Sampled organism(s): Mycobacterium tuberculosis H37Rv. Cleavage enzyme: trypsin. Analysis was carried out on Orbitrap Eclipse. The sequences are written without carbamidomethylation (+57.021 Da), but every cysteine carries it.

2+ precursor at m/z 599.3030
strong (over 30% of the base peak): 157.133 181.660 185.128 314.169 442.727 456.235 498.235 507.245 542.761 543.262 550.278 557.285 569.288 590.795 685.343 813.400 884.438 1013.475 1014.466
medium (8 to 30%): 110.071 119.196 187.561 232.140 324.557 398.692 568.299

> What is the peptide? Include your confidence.
LAEAQQTHSGR, probability 99%

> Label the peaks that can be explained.
884.438: y8 | 813.400: y7 | 685.343: y6 | 185.128: b2 | 456.235: y4 | 1013.475: y9 | 557.285: y5 | 498.235: y9-H2O(2+) | 314.169: b3 | 157.133: a2 | 543.262: y10(2+)+i | 590.795: prec-NH3(2+) | 507.245: y9(2+) | 542.761: y10(2+) | 442.727: y8(2+) | 232.140: y2 | 398.692: y7-NH3(2+) | 110.071: Imm-H